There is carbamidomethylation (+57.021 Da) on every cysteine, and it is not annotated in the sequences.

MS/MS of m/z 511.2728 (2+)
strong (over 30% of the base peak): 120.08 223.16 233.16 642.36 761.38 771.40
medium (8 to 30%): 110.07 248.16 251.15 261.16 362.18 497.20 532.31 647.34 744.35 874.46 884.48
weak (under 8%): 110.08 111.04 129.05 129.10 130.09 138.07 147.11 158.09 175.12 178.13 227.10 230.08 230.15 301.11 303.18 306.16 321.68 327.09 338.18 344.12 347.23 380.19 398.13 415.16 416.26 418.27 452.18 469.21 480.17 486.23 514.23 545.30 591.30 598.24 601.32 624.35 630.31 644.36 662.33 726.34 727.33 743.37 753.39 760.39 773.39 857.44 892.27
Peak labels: a2 (233.16), y7 (761.38), imm F (120.08), y6 (647.34), y5 (532.31), y7-NH3 (744.35), b2 (261.16), y2 (248.16), y8 (874.46), y4 (418.27), NN[+0.9840]NA internal (415.16), y3 (347.23), N[+0.9840]NA internal (301.11), y1-H2O (129.10), y7-H2O (743.37), y1 (147.11), NN[+0.9840]N internal (344.12), y1-NH3 (130.09), NN[+0.9840] internal (230.08), y2-H2O (230.15), y6-NH3 (630.31), y8-NH3 (857.44)
Shortlist: {"FINN[+0.9840]NAVTK": "good, 85%", "another sequence or form": "speculative, 15%"}
Modified residues: deamidation on N4
Calculated mass: 1020.5240 Da
Error: +6.9 ppm
Matched intensity: 54%
Measured neutral mass: 1020.531 Da
Stretches of unproven order: none

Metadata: Organism(s): Homo sapiens. The proteins underwent trypsin digestion. Fragmentation technique: HCD.